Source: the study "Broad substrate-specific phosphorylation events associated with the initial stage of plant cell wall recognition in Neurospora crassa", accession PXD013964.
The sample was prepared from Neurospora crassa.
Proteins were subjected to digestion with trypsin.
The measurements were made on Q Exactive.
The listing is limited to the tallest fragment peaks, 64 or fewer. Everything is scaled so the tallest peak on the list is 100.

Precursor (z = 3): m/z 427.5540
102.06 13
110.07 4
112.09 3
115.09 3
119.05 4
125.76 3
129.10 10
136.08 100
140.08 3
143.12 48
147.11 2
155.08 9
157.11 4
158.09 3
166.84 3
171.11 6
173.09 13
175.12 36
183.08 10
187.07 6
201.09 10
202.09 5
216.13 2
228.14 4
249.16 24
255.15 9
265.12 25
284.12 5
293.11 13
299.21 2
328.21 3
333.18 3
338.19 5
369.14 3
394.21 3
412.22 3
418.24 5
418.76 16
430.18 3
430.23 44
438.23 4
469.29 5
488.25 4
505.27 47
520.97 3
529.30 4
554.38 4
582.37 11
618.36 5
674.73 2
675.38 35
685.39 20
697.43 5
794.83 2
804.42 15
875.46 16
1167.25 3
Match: LYEAEGISKDR
Reliability: 99%
Bond coverage: 7 of 10; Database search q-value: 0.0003; Protein's organism: Neurospora crassa
Ions assigned: y1 (175.12); y3 (418.24); y4 (505.27); y5 (618.36); y6 (675.38); y6^2 (338.19); y7 (804.42); y8 (875.46); y8^2 (438.23); y1-H2O (157.11); y1-NH3 (158.09); y4-NH3 (488.25); a2 (249.16); internal GI-CO (143.12); internal GI (171.11); internal EA-CO (173.09); internal EA-H2O (183.08); internal EG (187.07); internal EA (201.09); internal SK (216.13); internal YE-CO (265.12); internal YE (293.11); Imm-E (102.06); Imm-R-NH3 (112.09); Imm-Y (136.08)